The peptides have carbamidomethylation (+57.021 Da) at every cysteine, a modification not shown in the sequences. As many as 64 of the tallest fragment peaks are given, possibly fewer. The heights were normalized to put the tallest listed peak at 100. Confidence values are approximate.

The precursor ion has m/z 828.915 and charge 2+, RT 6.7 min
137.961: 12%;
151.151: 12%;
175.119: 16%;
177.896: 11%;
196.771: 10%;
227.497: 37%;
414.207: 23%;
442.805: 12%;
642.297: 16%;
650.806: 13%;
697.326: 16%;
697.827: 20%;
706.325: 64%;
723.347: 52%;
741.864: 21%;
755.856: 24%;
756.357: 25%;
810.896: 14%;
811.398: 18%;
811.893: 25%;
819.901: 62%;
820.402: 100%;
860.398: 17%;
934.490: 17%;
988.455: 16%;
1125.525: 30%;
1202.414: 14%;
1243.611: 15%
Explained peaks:
ion	m/z
prec-NH3²⁺	820.402
b12²⁺	706.325
prec-H2O²⁺	819.901
b6	723.347
b9	1125.525
y13-NH3²⁺	756.357
b13²⁺	755.856
b3	414.207
b12-H2O²⁺ iso1	697.827
b7	860.398
y8	934.490
b11²⁺	642.297
b12-H2O²⁺	697.326
b8	988.455
y11	1243.611
Proposed peptide: QERPPDHQHSAQVK (confident)
Modified residues: none; Formula: C69H109N25O23; Calculated mass: 1655.8128 Da; Matched intensity: 70%; Cleavages seen: 8 of 13; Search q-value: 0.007

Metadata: Species of origin: Bos taurus. Sample details: strain: Holstein; material: rumen epithelium. The peptides come from proteins digested with trypsin. Mass spectrometer Q Exactive HF, fragmentation HCD.